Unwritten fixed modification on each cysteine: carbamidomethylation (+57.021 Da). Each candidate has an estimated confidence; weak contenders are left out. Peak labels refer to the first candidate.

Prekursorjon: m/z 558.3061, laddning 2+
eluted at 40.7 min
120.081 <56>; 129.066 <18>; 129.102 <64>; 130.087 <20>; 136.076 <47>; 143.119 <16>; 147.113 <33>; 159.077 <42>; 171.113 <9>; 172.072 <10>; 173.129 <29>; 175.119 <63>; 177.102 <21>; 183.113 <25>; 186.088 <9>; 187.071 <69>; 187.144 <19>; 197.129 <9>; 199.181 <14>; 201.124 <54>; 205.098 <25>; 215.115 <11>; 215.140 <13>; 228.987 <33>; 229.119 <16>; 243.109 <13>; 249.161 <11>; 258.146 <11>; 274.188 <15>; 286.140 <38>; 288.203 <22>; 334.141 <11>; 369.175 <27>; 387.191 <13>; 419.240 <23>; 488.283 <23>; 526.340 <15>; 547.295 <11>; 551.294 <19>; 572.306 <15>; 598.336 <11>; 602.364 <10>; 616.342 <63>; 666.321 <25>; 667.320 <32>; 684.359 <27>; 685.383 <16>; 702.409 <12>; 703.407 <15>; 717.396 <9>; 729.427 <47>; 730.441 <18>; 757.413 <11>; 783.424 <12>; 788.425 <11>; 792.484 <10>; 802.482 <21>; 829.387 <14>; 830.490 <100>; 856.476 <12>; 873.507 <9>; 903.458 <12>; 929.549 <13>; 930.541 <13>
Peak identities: 159.077 (a2), 175.119 (y1), 187.071 (b2), 258.146 (a3), 286.140 (b3), 288.203 (y2), 369.175 (b4-H2O), 387.191 (b4), 488.283 (y4), 598.336 (y5-H2O), 616.342 (y5), 729.427 (y6), 929.549 (y8)
Putative peptide: DAVTIQAEIR
Match probability: 99%
Formula: C47H82N14O17
Error: -0.5 ppm
Intensity explained: 29%
Bond coverage: 7 of 9
Measured neutral mass: 1114.598 Da
Residues whose order the peaks leave open: D1-A2, A7-E8
Probable co-eluting peptide: KSIGADISDADINSIR, charge 3, m/z 558.96; its peaks: 572.306 (b6), 602.364 (y5), 788.425 (y7), 903.458 (y8)

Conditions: The sample: organism: Metallosphaera javensis and Candidatus Micrarchaeota ARM-1; material: whole cells; treatment: co-culture with symbiont ARM-1. Digestion: trypsin. Acquisition details: instrument Orbitrap Exploris 480, fragmentation HCD.